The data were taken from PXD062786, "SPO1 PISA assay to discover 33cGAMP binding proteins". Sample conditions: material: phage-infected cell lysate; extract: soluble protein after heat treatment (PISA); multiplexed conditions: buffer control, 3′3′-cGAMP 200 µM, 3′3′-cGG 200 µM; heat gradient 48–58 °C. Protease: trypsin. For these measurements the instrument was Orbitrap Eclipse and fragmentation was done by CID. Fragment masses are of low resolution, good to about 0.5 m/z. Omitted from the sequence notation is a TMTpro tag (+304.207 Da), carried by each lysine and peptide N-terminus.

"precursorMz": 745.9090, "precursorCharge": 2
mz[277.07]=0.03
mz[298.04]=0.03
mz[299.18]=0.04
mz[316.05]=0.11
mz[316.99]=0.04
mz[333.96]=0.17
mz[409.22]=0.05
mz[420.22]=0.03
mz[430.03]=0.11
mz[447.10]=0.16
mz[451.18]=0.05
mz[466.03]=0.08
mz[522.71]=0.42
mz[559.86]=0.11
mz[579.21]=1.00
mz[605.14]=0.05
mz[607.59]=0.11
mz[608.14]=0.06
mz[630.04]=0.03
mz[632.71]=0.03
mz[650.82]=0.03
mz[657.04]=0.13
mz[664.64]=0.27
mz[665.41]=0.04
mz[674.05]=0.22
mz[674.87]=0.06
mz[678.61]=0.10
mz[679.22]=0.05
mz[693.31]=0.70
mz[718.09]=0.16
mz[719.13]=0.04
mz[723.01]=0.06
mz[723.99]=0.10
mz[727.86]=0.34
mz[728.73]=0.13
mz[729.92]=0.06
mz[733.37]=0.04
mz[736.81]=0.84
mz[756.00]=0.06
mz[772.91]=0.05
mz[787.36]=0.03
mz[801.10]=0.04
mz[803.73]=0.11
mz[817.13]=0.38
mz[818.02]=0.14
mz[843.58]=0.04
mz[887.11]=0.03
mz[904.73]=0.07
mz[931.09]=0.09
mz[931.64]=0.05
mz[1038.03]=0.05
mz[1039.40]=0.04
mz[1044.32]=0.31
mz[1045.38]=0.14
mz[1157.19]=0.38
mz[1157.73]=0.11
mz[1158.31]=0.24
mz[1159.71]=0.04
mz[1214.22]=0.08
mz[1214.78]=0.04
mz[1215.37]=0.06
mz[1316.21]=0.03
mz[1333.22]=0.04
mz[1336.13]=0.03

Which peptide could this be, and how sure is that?
GGGEIVNLLGNGS
Conf.: very strong

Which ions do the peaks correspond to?
prec-H2O++ at 736.81 | b6 at 817.13 | b9 at 1157.19 | b8 at 1044.32 | y7 at 674.05 | y4 or a1 at 333.96 | y5 at 447.10 | b5 at 718.09 | b6 isotope at 818.02 | b8 isotope at 1045.38 | y7-NH3 at 657.04 | y6 at 559.86 | y5-NH3 at 430.03 | b7 at 931.09 | y7 isotope at 674.87 | b4 at 605.14 | b5 isotope at 719.13

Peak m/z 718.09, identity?
Assignment for m/z 718.09: b5, i.e. the first 5 residues (GGGEI), charge 1+.